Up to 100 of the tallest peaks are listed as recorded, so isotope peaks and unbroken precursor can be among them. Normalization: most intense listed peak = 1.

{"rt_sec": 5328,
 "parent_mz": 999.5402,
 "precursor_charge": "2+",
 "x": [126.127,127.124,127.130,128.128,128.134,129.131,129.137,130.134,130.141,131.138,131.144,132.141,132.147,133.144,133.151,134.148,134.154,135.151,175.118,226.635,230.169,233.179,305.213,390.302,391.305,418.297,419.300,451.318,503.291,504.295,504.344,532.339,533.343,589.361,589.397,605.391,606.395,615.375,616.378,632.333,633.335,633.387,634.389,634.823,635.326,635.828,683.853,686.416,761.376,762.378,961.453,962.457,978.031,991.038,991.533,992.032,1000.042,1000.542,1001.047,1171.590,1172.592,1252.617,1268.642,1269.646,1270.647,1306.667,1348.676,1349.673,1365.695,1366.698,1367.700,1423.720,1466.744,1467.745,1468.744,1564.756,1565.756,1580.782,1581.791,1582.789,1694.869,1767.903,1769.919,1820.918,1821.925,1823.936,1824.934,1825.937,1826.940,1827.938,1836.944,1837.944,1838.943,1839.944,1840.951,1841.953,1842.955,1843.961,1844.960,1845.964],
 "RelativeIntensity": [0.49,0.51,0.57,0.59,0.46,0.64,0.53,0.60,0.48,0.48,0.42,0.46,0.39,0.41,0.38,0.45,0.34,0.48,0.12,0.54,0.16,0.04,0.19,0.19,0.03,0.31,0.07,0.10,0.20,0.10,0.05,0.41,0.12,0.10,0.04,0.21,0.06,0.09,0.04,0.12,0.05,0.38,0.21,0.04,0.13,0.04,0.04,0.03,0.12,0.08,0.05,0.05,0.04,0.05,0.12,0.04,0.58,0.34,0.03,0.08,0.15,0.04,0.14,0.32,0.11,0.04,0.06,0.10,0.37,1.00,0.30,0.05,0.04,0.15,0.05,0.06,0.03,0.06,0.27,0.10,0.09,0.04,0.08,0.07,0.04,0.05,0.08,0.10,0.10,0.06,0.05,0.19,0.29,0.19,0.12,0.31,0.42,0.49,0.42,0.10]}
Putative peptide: [TMTpro]-LNTPPPLAEEEGLASR
Confidence: high, 99%
Molecular formula: C81[13C]7H145N21[15N]2O29; Calculated monoisotopic mass: 1997.0754 Da; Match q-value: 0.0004; Source protein: Ankyrin-1 (Ank1, Q02357); Residues: 955-970; Species: Mus musculus
Explained peaks: 175.12 -> y1; 503.29 -> y5; 632.33 -> y6; 761.38 -> y7; 961.45 -> y9; 1171.59 -> y11; 1268.64 -> y12; 634.82 -> y12²⁺; 1365.70 -> y13; 1466.74 -> y14; 1580.78 -> y15; 418.30 -> b1; 532.34 -> b2; 633.39 -> b3; 1348.68 -> y13-NH3; 615.38 -> b3-H2O; 390.30 -> a1; 504.34 -> a2; 605.39 -> a3; 305.21 -> tag ion; 126.13 -> reporter; 127.12 -> reporter; 127.13 -> reporter; 128.13 -> reporter; 128.13 -> reporter; 129.13 -> reporter; 129.14 -> reporter; 130.13 -> reporter; 130.14 -> reporter; 131.14 -> reporter; 131.14 -> reporter; 132.14 -> reporter; 132.15 -> reporter; 133.14 -> reporter; 133.15 -> reporter; 134.15 -> reporter; 134.15 -> reporter; 135.15 -> reporter; 391.31 -> a1 13C; 419.30 -> b1 13C; 504.30 -> y5 13C; 533.34 -> b2 13C; 606.40 -> a3 13C; 616.38 -> b3-H2O 13C; 633.34 -> y6 13C; 634.39 -> b3 13C; 762.38 -> y7 13C; 962.46 -> y9 13C

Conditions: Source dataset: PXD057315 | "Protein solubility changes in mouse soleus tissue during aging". Sample species: Mus musculus. Sample details: run type: fraction series; material: soleus muscle; fraction: 54. Enzyme: trypsin. Acquisition details: instrument Orbitrap Exploris 480, fragmentation HCD.